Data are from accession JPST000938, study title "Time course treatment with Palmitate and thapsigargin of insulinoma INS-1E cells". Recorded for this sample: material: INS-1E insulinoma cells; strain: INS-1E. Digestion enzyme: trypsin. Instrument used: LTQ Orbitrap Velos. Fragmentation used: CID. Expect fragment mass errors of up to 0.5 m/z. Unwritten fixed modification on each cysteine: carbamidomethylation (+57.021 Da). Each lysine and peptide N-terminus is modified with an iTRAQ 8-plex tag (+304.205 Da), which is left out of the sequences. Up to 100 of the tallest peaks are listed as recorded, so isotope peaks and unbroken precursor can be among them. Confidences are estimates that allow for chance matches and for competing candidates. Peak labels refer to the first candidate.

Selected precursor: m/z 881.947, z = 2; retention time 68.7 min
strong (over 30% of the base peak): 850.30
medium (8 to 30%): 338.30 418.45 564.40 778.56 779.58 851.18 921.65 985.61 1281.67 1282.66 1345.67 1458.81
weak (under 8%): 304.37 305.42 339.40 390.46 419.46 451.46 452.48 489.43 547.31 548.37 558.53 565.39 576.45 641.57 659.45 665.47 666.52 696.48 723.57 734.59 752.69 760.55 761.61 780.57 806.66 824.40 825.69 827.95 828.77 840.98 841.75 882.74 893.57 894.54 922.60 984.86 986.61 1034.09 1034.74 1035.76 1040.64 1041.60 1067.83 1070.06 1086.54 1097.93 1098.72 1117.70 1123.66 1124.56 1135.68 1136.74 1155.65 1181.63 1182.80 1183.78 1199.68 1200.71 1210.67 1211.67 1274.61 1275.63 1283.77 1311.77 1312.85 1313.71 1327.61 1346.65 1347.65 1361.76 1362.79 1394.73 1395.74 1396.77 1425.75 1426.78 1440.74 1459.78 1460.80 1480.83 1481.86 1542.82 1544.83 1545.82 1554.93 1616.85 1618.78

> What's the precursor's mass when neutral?
1761.879 Da; that is (m/z − 1.00728) times 2.

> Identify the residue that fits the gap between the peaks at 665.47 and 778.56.
A residue mass of 113.08, that of leucine or isoleucine (L/I), matches the observed gap of 113.09.

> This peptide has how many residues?
It has 12 residues.

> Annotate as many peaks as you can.
338.30 (y2+ +YR); 564.40 (y4+ +PE); 665.47 (y5+ +T); 778.56 (y6+ +L); 893.57 (y7+ +D); 1040.64 (y8+ +F); 1274.61 (y10+ +SM[+15.9949]); 1345.67 (y11+ +A); 418.45 (b1+ +I); 489.43 (b2+ +A); 576.45 (b3+ +S); 985.61 (b6+ +M[+15.9949]FD); 1098.72 (b7+ +L); 1199.68 (b8+ +T); 1425.75 (b10+ +PE); 547.31 (y4-NH3+); 1181.63 (b8-H2O+); 390.46 (a1+); 419.46 (b1+ isotope); 565.39 (y4+ isotope); 666.52 (y5+ isotope); 779.58 (y6+ isotope); 894.54 (y7+ isotope); 986.61 (b6+ isotope); 1041.60 (y8+ isotope); 1182.80 (b8-H2O+ isotope); 1200.71 (b8+ isotope); 1275.63 (y10+ isotope); 1346.65 (y11+ isotope); 1426.78 (b10+ isotope)

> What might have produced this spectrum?
IASM[+15.9949]FDLTPEYR 99%

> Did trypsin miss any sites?
No.

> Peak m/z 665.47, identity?
m/z 665.47 represents y5+, namely the last 5 residues (TPEYR), charge 1+.

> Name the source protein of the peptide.
Dedicator of cytokinesis 8 (Dock8, A0A8I6A829, Rattus norvegicus), residues 1146 to 1157.

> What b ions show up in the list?
b1, b2, b3, b6, b7, b8 and b10.